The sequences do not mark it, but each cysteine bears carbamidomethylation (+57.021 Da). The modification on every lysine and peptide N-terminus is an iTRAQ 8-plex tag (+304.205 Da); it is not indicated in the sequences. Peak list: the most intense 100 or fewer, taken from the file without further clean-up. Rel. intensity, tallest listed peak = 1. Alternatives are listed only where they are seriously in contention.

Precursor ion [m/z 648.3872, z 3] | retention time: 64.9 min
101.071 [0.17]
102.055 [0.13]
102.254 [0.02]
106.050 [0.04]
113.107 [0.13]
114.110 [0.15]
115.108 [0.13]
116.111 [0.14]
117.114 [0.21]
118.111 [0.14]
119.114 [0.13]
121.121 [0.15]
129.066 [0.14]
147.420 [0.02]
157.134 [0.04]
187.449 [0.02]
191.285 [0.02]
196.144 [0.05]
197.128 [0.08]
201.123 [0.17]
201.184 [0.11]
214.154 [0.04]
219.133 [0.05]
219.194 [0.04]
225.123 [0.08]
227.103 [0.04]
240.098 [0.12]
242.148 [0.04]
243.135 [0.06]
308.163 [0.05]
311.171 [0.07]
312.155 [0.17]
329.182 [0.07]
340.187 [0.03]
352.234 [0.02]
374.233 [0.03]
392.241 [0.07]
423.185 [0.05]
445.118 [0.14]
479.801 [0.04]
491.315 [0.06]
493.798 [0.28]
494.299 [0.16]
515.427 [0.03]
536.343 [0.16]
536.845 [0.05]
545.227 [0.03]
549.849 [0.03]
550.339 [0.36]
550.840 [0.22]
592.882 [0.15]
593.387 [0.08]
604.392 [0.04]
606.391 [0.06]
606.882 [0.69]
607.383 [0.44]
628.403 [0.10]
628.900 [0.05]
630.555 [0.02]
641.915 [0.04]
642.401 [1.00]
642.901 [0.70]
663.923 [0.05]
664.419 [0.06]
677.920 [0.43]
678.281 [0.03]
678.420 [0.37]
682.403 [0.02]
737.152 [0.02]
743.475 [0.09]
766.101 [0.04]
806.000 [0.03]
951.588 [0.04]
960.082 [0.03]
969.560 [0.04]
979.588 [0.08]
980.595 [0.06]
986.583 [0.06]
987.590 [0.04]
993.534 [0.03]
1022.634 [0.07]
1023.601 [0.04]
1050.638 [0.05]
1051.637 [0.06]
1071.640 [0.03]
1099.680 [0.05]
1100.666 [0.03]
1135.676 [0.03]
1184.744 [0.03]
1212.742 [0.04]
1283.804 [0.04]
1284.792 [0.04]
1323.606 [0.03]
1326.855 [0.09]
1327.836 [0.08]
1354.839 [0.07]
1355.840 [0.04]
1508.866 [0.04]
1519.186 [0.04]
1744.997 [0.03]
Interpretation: SVLRPELLAAIEQLS, probability 99%
Elemental formula: C80[13C]7H151N22[15N]O26 | Calculated monoisotopic mass: 1942.1406 Da | Share of listed intensity explained: 70% | Bond coverage: 10 of 14 | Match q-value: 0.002 | Source protein: UBX domain protein 6 (Ubxn6, A0A0G2K012) | Protein positions: 510-524 | Stretches of unproven order: R4-E6, I11-Q13
Fragment ions:
mz,ion
106.050,y1+
219.133,y2+
392.241,b1+
491.315,b2+
604.392,b3+
986.583,b6+
493.798,b6++
1099.680,b7+
550.339,b7++
1212.742,b8+
606.882,b8++
1283.804,b9+
642.401,b9++
1354.839,b10+
677.920,b10++
201.123,y2-H2O+
329.182,y3-H2O+
743.475,b4-NH3+
969.560,b6-NH3+
214.154,QL-CO internal
225.123,EL-H2O internal
227.103,PE internal
242.148,QL internal
243.135,EL internal
340.187,PEL internal
101.071,Q immonium
102.055,E immonium
113.107,tag reporter
114.110,tag reporter
115.108,tag reporter
116.111,tag reporter
117.114,tag reporter
118.111,tag reporter
119.114,tag reporter
121.121,tag reporter
494.299,b6++ isotope
550.840,b7++ isotope
607.383,b8++ isotope
642.901,b9++ isotope
678.420,b10++ isotope
987.590,b6+ isotope
1100.666,b7+ isotope
1284.792,b9+ isotope
1355.840,b10+ isotope

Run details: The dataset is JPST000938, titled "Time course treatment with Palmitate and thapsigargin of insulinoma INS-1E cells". Organism(s): Rattus rattus. Conditions of this sample: material: INS-1E insulinoma cells; strain: INS-1E. The enzyme used for digestion was trypsin. Instrument: LTQ Orbitrap Velos; fragmentation: HCD.